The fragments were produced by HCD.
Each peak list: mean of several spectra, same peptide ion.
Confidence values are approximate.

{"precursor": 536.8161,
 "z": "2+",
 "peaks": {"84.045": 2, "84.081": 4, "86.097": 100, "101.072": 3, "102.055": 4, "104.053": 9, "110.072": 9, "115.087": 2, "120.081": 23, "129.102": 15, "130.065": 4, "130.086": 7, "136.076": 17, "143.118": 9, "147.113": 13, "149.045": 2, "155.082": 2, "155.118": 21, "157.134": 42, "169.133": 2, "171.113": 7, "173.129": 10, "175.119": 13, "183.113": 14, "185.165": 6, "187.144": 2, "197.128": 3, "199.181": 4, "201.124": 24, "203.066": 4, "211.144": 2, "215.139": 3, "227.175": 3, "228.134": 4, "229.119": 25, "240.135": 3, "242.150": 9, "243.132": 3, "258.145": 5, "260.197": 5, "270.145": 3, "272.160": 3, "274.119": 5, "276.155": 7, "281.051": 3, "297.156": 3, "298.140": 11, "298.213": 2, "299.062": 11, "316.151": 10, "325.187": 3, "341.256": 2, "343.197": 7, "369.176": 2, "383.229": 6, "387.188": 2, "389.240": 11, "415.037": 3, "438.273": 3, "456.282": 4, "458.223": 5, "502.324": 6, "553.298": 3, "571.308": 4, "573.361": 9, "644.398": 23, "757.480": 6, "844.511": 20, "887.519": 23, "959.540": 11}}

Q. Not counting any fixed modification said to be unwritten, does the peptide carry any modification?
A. Negative.

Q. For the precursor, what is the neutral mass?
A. By the relation M = (m/z − 1.00728) × 2, M is 1071.618 Da.

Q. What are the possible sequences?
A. LDSLAAIIEK
Confidence: very high
Runners-up: nothing close

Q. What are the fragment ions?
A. 84.045: imm E-H2O, 84.081: imm K-NH3, 86.097: imm L/I, 102.055: imm E, 129.102: y1-H2O, 130.086: y1-NH3, 147.113: y1, 199.181: int(II-CO), 201.124: a2, 203.066: int(DS), 215.139: int(IE-CO), 227.175: int(II), 229.119: b2, 243.132: int(IE), 258.145: y2-H2O, 272.160: int(SLA), 276.155: y2, 298.140: b3-H2O, 298.213: int(AII), 316.151: b3, 343.197: int(SLAA), 387.188: int(DSLA), 389.240: y3, 502.324: y4, 553.298: b6-H2O, 571.308: b6, 573.361: y5, 644.398: y6, 757.480: y7, 844.511: y8, 959.540: y9

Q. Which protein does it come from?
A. Uncharacterized oxidoreductase YeiQ (yeiQ, P33029), residues 105 to 114.

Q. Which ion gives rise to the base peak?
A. The peak at m/z 86.097 is imm L/I: the immonium ion of leucine or isoleucine.

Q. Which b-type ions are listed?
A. b2, b3 and b6.